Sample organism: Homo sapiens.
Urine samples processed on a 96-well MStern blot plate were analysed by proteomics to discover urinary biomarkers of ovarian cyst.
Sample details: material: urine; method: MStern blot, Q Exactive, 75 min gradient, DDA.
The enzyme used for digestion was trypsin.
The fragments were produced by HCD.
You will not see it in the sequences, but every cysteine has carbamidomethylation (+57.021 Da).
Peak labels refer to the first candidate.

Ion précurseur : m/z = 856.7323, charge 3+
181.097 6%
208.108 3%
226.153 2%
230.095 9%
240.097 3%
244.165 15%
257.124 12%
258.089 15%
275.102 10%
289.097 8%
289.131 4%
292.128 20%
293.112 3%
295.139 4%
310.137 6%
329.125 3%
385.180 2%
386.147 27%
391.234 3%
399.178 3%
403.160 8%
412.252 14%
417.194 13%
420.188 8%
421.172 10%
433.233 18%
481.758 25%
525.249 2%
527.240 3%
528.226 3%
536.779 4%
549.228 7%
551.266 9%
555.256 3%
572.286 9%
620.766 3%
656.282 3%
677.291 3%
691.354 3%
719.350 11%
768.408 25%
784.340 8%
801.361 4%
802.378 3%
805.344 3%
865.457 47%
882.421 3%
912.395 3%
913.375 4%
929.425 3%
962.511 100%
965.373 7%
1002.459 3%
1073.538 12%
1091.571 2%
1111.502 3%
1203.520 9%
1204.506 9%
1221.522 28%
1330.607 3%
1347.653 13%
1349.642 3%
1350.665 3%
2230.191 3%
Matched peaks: 226.153 y2-H2O+, 230.095 internal PC-CO, 244.165 y2+, 257.124 internal QQ, 258.089 internal PC, 275.102 b2-H2O+, 289.097 internal QC, 289.131 internal CK, 292.128 internal YQ, 293.112 b2+, 329.125 internal CPA, 385.180 internal QQQ, 386.147 internal QPC, 391.234 internal PPPV, 403.160 b3-H2O+, 412.252 y4+, 420.188 internal YQQ, 421.172 b3+, 433.233 y8++, 481.758 y9++, 525.249 internal PVCPA, 549.228 b4+, 551.266 internal PPPVC, 555.256 y5-NH3+, 572.286 y5+, 677.291 b5+, 768.408 y7+, 805.344 b6+, 865.457 y8+, 882.421 y15++, 962.511 y9+, 965.373 b7+, 1073.538 y10-NH3+, 1203.520 b9-H2O+, 1204.506 b9-NH3+, 1221.522 b9+, 1347.653 y12+
Candidates, best first:
1. [+42.0106]-SYQQQQCKQPCQPPPVCPAPK: very strong, 99%
Modifications: acetylation on the N-terminus
Calculated monoisotopic mass: 2567.1719 Da
Matched intensity: 82%
Backbone bonds with an ion: 13 of 20
Source protein: Small proline-rich protein 2F (SPRR2F, Q96RM1)
Taxon: Homo sapiens